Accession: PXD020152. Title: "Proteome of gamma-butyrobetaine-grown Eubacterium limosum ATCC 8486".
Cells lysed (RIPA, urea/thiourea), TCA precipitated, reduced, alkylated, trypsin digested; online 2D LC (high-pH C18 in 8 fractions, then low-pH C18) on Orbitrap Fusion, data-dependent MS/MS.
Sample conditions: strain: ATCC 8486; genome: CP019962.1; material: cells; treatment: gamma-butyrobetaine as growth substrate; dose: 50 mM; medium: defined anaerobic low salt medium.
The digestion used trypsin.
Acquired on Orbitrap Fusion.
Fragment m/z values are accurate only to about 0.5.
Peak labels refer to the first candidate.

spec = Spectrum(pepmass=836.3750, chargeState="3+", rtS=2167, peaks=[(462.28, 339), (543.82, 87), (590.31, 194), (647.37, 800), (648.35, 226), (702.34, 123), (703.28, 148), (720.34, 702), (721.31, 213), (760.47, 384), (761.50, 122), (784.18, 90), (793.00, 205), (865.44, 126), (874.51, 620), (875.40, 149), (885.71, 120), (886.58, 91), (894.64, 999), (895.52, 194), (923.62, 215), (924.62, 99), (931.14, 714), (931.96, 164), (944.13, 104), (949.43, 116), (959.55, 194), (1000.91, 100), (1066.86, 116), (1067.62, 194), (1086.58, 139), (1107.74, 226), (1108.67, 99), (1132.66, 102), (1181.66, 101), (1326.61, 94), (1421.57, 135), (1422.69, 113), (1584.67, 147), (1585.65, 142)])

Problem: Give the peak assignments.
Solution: 462.28 y4; 590.31 y5 +Q; 647.37 y6 +G; 760.47 y7 +I; 923.62 y8 +Y; 1086.58 y9 +Y; 543.82 y9^2+; 894.64 y15^2+; 944.13 y16^2+ +V; 1000.91 y17^2+ +N; 720.34 b6; 949.43 b8 +TQ; 1421.57 b12; 1584.67 b13 +Y; 793.00 b13^2+; 874.51 b14^2+ +Y; 931.14 b15^2+ +I; 959.55 b16^2+ +G; 1066.86 b18^2+ +QS; 703.28 b6-17; 865.44 b14-18^2+; 1107.74 b19-18^2+; 702.34 b6-18 or b12-18^2+; 648.35 y6 13C; 721.31 b6 13C; 761.50 y7 13C; 924.62 y8 13C; 1422.69 b12 13C; 1585.65 b13 13C

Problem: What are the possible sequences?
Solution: DEDFNVTQDDLEYYIGQSVEK
Conf.: 0.99